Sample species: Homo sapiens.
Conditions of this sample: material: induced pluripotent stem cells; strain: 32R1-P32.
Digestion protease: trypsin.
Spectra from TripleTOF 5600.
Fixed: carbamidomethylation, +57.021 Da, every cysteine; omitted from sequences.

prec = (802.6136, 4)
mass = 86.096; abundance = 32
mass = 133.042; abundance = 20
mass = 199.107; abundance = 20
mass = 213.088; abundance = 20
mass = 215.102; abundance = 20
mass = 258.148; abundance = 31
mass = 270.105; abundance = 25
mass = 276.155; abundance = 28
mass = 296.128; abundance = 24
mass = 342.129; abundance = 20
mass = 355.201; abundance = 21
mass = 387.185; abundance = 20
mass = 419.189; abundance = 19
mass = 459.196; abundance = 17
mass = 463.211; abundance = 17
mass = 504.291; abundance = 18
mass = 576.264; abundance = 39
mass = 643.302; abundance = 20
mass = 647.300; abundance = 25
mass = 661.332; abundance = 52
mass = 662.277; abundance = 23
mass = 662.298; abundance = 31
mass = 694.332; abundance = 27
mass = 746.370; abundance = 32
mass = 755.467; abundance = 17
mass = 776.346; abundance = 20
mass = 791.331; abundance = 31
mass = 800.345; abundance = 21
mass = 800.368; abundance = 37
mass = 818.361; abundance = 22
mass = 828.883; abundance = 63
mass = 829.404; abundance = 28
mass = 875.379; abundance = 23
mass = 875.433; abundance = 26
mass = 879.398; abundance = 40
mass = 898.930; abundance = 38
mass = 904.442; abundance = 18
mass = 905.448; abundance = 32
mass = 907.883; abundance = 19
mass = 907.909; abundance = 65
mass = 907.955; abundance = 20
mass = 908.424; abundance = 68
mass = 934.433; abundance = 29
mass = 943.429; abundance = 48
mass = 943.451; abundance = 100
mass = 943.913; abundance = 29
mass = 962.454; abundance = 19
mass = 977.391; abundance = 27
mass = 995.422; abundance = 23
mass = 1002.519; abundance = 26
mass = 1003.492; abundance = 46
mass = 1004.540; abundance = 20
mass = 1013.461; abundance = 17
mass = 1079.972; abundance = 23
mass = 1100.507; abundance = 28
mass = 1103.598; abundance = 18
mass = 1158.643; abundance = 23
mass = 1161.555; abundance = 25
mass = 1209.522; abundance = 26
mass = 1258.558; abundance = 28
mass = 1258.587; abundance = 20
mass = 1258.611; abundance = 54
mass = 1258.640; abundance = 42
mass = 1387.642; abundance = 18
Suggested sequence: VDPTYGLESSCIAGTGPDEPEKLEGAEEEK
How sure: high
Could also be: none found
Modified residues: only the fixed ones; Chemical formula: C135H211N33O55S; Calculated mass: 3206.4449 Da; Cleavages seen: 16 of 29; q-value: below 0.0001; Source protein: SWI/SNF complex subunit SMARCC1 (SMARCC1, Q92922); Residues: 751-780; Organism: Homo sapiens; Order not fixed by the main ion series: V1-D2, P3-Y5, G6-L7, E8-S9, S10-C11, P17-D18, E21-L23, G25-E28, E29-K30
Marked peaks: 86.096 (Imm-L/I), 133.042 (Imm-C(cam)), 199.107 (PT internal), 213.088 (DP internal), 215.102 (b2+), 258.148 (y2-H2O+), 270.105 (GPD internal), 276.155 (y2+), 342.129 (PDE internal), 387.185 (y3-H2O+), 419.189 (PTYG internal), 576.264 (b5+), 662.298 (y6+), 694.332 (y12++), 746.370 (b7+), 791.331 (y7+), 800.368 (y14++), 828.883 (y15++), 879.398 (y16++), 907.909 (y17++), 934.433 (y18-H2O++), 943.429 (y18++), 962.454 (b9+), 1161.555 (y10+), 1209.522 (b11+), 1258.611 (y11+), 1387.642 (y12+)